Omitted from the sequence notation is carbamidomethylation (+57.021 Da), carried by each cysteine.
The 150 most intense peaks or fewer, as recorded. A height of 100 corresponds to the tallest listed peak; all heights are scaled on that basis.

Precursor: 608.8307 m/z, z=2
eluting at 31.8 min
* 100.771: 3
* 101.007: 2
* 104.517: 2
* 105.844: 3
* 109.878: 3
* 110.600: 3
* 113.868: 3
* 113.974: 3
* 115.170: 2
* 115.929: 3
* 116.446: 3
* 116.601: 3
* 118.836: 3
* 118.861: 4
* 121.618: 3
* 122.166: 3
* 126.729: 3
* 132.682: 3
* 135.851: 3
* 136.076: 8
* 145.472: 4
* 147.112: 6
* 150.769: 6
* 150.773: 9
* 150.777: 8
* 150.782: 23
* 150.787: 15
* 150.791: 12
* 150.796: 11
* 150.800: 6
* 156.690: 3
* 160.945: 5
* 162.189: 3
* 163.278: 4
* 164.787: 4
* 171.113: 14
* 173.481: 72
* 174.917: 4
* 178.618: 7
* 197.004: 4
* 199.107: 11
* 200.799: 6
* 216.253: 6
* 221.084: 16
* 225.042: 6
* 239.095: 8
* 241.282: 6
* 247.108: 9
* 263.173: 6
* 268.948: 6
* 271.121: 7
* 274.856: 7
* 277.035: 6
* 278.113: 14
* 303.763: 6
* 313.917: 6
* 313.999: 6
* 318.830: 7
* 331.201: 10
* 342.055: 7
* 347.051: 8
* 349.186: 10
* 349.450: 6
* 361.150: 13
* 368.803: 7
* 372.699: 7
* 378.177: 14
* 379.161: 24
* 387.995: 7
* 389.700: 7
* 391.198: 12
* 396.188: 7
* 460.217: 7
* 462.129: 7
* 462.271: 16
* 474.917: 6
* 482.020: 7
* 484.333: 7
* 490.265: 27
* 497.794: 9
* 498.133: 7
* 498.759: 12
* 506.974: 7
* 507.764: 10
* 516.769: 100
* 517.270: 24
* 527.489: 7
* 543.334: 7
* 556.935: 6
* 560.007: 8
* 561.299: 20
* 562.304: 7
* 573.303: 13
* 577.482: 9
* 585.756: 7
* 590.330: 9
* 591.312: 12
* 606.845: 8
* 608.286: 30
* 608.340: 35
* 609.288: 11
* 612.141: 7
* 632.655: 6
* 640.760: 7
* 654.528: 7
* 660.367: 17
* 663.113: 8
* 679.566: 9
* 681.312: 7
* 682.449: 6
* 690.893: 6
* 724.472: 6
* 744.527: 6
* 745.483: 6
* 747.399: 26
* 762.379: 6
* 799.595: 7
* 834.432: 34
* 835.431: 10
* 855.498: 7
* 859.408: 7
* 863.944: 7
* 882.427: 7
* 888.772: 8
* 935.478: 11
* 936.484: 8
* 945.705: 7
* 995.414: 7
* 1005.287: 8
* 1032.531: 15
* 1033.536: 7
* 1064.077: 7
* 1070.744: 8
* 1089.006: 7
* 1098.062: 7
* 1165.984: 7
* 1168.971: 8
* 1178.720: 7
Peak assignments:
147.112: y1
490.265: y5
561.299: y6
660.367: y7
747.399: y8
834.432: y9
935.478: y10
1032.531: y11
516.769: y11^2
507.764: y11-H2O^2
517.270: y11^2+i
562.304: y6+i
835.431: y9+i
936.484: y10+i
1033.536: y11+i
Peptide: LAPTSSVAGNTAK [0.99]
Modifications: none | Calculated monoisotopic mass: 1215.6459 Da | Precursor error: +0.8 ppm | Matched intensity: 24% | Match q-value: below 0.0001 | Protein: Uncharacterized protein (CHLRE_03g195200v5, A8IWN6) | Position in protein: 50-62

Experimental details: Species: Chlamydomonas reinhardtii. Protease for the digest: trypsin. Fragmentation was carried out by HCD, with Orbitrap Fusion as the instrument.